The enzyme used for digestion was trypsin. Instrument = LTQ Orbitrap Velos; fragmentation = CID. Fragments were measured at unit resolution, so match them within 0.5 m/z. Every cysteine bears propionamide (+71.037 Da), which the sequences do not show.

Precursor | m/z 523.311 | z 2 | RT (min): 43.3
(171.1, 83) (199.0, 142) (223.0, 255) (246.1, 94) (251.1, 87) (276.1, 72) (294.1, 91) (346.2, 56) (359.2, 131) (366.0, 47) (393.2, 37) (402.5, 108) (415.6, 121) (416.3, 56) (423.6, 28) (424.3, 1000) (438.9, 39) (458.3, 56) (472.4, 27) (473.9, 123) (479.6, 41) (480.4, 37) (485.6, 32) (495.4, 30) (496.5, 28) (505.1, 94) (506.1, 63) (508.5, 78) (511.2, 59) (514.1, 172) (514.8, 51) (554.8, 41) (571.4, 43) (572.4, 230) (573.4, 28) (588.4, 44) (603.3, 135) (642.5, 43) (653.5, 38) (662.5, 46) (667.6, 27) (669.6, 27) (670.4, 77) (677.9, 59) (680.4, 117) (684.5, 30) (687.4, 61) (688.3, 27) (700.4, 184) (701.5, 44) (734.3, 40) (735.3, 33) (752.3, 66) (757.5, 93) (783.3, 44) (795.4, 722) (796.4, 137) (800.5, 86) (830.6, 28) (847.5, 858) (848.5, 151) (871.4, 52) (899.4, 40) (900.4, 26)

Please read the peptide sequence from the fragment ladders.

A neutral mass of 1044.607 Da follows from the precursor at m/z 523.311 with charge 2+.

Series: y; read from: C-terminus; start: water plus a proton (19.018):
y2 246.1: +227.1 = a gap that could be A + R, or K/Q + V, or L/I + N
y3 359.2: +113.1 = L/I
y4 458.3: +99.1 = V
y5 572.4: +114.1 = N
y6 700.4: +128.0 = K/Q
y7 847.5: +147.1 = F
Gap from the last y ion to MH+: 198.1 = a gap that could be P + T, or V + V

Start at 1.007 (a proton) and follow the b series from the N-terminus:
b2 199.0: +198.0 = a gap that could be P + T, or V + V
b3 346.2: +147.2 = F
b5 588.4: +242.2 = a gap that could be E + L/I, or K/Q + N
b6 687.4: +99.0 = V
b7 800.5: +113.1 = L/I
b8 871.4: +70.9 = A
MH+ - H2O - last b ion: 156.2 = R

So far the sequence reads <gap 198.0>F(K/Q)NVLAR, with masses in place of the unread parts. Read L as L or I.

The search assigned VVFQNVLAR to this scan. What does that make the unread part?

- VV: calculated 198.137, observed 198.0
Calculated mass 1044.608 Da; observed 1044.607 Da.

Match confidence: 99%
Fragment matches: 246.1 y2, 359.2 y3, 458.3 y4, 572.4 y5, 700.4 y6, 847.5 y7, 424.3 y7(2+), 473.9 y8(2+), 199.0 b2, 346.2 b3, 588.4 b5, 687.4 b6, 800.5 b7, 871.4 b8, 571.4 b5-NH3, 670.4 b6-NH3, 171.1 a2, 573.4 y5 13C, 688.3 b6 13C, 701.5 y6 13C, 848.5 y7 13C